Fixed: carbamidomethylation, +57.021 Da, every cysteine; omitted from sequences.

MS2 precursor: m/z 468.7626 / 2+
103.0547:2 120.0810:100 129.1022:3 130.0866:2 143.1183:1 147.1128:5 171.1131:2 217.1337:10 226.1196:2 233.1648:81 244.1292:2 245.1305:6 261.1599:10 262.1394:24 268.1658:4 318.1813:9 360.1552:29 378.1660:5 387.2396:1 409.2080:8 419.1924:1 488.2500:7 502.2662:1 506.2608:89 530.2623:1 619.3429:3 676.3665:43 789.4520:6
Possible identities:
- FIGLPFDK, 0.99
Mods: none; Elemental formula: C47H69N9O11; Error: -1.1 ppm; Backbone bonds with an ion: 7 of 7; Species: Saccharomyces cerevisiae; Precursor neutral mass: 935.511 Da; Termini: one end was not made by the enzyme
Matched peaks:
103.0547 2 ?
120.0810 100 immonium F
129.1022 3 y1-H2O
130.0866 2 y1-NH3
143.1183 1 internal IG-CO
147.1128 5 y1
171.1131 2 internal IG
217.1337 10 internal PF-CO
226.1196 2 ?
233.1648 81 a2
244.1292 2 y2-H2O
245.1305 6 internal PF
261.1599 10 b2
262.1394 24 y2
268.1658 4 internal GLP
318.1813 9 b3
360.1552 29 internal PFD
378.1660 5 ?
387.2396 1 ?
409.2080 8 y3
419.1924 1 ?
488.2500 7 y4-H2O
502.2662 1 ?
506.2608 89 y4
530.2623 1 ?
619.3429 3 y5
676.3665 43 y6
789.4520 6 y7

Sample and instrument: Sample origin: Saccharomyces cerevisiae. Sample conditions: material: affinity-purified protein complexes from cell lysate; medium: YPD rich medium; time: grown to OD600 1.0; extract: anti-FLAG or IgG bead affinity purification, on-bead trypsin digest. Cleaved with trypsin. The spectra come from Q Exactive HF, and fragmentation was by HCD.